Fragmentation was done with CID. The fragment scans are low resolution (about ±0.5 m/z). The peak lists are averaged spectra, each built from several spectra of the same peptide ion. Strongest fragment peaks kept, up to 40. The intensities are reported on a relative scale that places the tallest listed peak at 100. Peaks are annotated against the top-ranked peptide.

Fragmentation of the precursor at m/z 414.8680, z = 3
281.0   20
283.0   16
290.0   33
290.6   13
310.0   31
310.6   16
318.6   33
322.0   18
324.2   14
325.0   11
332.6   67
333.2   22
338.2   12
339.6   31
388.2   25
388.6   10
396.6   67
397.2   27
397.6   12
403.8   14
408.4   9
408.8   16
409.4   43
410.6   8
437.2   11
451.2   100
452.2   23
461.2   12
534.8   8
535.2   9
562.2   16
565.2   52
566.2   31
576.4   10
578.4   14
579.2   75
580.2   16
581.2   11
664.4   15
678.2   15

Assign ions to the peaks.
[(322.0, "y_2+ +M[+15.9949]R"), (451.2, "y_3+ +E"), (579.2, "y_4+ +Q"), (678.2, "y_5+ +V"), (339.6, "y_5++"), (403.8, "y_6++ +Q"), (437.2, "b_4+"), (565.2, "b_5+ +Q"), (283.0, "b_5++"), (664.4, "b_6+ +V"), (332.6, "b_6++"), (396.6, "b_7++ +Q"), (461.2, "b_8++ +E"), (534.8, "b_9++ +M[+15.9949]"), (562.2, "y_4-NH3+"), (338.2, "a_3+"), (452.2, "y_3+ M+1"), (580.2, "y_4+ M+1")]

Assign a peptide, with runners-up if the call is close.
VHEAQVQEM[+15.9949]R
Estimated probability: 0.99

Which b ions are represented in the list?
b4, b5, b6, b7, b8 and b9.

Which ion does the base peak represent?
At m/z 451.2 the ion is y_3+, which denotes the last 3 residues (EMR), charge 1+.

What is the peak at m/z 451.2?
The signal at m/z 451.2 corresponds to y_3+, namely the last 3 residues (EMR), charge 1+.

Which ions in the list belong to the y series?
y2, y3, y4, y5 and y6.